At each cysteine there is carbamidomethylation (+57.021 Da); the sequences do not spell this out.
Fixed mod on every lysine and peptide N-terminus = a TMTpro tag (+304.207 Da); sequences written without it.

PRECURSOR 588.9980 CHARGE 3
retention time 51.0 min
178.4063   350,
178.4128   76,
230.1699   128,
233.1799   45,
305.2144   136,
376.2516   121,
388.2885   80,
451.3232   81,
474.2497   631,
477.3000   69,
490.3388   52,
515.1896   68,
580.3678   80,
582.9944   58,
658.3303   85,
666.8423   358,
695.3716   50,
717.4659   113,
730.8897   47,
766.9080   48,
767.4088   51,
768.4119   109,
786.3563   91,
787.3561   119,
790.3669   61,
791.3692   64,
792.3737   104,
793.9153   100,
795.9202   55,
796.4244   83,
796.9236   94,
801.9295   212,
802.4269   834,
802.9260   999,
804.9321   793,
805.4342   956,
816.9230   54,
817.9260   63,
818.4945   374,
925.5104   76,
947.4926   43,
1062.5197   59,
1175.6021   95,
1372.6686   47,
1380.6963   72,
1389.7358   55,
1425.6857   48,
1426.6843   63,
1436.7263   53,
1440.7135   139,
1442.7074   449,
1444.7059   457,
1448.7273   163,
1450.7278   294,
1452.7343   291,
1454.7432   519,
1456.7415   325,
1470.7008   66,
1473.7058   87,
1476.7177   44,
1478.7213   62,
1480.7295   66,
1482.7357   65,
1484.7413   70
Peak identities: none made
Possible identities: unidentified

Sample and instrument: The sample was obtained from Homo sapiens. Experimental condition: strain: HCT116; material: cell lysate; extract: soluble fraction after 48-58 °C heat gradient; multiplexed treatments: water control, O-acetyl-ADP-ribose, ADP-ribose, nicotinamide, NAD, AMP (1 mM each). Digestion protease: trypsin. The mass spectrometer used was Orbitrap Fusion Lumos, with HCD as the fragmentation method.